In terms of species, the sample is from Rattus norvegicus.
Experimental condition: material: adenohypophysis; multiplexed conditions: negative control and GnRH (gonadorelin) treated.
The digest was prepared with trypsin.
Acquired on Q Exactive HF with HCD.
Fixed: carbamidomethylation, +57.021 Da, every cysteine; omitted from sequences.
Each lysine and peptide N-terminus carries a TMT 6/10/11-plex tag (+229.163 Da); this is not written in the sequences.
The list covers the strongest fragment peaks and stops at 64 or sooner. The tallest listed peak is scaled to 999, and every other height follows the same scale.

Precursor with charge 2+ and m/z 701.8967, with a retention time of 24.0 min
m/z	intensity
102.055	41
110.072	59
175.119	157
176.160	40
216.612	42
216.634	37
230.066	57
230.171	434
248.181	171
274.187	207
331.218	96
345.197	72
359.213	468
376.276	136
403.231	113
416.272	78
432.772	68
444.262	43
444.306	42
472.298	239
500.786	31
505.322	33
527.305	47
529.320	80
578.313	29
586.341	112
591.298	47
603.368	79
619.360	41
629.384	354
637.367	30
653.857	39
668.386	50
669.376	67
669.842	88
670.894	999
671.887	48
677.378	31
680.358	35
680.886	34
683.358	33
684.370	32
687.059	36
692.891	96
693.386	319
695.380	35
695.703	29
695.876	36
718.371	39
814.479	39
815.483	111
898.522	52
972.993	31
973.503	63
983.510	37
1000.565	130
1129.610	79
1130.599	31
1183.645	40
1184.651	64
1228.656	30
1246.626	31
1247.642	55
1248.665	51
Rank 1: RELGSLDEVR
Certainty: fairly confident, 90%
Modifications: only the fixed ones
Formula: C56[13C]4H104N17[15N]O20
Calculated mass: 1401.7779 Da
Precursor mass error: +0.7 ppm
Bonds covered: 4 of 9
Species: Rattus norvegicus
Residues whose order the peaks leave open: R1-G4, S5-D7
Fragment ions: 230.171 [tag ion], 693.386 [p-NH3++], 274.187 [y2], 175.119 [y1], 1000.565 [b7], 403.231 [y3], 692.891 [p-H2O++], 1129.610 [b8], 102.055 [imm E], 718.371 [y6], 500.786 [b7++]